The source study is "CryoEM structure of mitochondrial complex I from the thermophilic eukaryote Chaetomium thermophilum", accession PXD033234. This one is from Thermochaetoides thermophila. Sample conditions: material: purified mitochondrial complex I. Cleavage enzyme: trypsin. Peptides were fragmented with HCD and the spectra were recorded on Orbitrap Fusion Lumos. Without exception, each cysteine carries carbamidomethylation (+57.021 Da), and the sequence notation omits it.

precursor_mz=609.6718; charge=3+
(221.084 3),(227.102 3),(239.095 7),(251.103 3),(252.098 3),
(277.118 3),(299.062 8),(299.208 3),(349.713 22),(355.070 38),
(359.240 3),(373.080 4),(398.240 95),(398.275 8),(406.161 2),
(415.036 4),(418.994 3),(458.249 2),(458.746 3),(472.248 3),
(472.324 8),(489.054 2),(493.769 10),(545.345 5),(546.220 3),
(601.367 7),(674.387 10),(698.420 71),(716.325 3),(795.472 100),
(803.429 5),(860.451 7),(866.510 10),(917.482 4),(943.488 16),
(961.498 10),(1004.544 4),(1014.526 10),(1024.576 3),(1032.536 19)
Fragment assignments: 795.472 -> y7, 398.240 -> y7²⁺, 698.420 -> y6, 349.713 -> y6²⁺, 1032.536 -> b10, 943.488 -> b9-H2O, 1014.526 -> b10-H2O, 961.498 -> b9, 866.510 -> y8, 674.387 -> b6, 398.275 -> b4, 472.324 -> y4, 601.367 -> y5, 860.451 -> b8, 803.429 -> b7, 545.345 -> b5, 1004.544 -> a10, 1024.576 -> y10, 472.248 -> b9-H2O²⁺, 359.240 -> y3, 277.118 -> internal-FE, 227.102 -> internal-PE, 299.208 -> b3, 406.161 -> internal-FEE
Top hit: KVAVFEEGTAPPELLAR
Reliability: 99%
Also possible: none found
Modified residues: none
Molecular formula: C83H135N21O25
Calculated mass: 1825.9938 Da
Explained intensity: 81%
From protein: Putative transporter protein (CTHT_0004080, G0RZT1)
Protein's organism: Chaetomium thermophilum
Precursor neutral mass: 1825.994 Da
Order not shown by the fragments: K1-A3, L15-R17